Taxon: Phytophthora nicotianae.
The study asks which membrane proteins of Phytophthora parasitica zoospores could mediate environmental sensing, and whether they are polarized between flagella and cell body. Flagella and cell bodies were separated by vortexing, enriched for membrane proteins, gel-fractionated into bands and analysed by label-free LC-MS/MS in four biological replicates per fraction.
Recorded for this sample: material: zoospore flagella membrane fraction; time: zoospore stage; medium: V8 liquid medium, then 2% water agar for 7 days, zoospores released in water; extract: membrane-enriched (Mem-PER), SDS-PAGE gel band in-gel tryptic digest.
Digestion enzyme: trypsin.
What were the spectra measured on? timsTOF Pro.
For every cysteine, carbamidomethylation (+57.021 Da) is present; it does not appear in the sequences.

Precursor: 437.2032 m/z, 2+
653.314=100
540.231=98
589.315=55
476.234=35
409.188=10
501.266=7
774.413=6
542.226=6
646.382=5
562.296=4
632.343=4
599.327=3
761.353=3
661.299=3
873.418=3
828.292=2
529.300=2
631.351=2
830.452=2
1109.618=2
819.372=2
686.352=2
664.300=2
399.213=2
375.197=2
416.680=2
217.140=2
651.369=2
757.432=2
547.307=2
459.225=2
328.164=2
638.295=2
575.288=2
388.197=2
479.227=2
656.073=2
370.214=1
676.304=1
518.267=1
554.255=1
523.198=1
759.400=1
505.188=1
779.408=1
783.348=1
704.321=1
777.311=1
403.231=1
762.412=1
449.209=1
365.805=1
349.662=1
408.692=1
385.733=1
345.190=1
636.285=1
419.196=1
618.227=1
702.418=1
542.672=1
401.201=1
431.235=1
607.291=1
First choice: GYIMM[Oxidation]SR (0.98)
Elemental formula: C36H60N10O11S2
Calculated monoisotopic mass: 872.3884 Da
Error: +3.9 ppm
Explained intensity: 64%
Measured neutral mass: 872.392 Da
Peaks accounted for: 653.314 (y(5)), 540.231 (y(4)), 589.315 (y(5)-CH4SO), 409.188 (y(3)), 523.198 (y(4)-NH3), 408.692 (y(6)(2+)), 345.190 (y(3)-CH4SO), 636.285 (y(5)-NH3)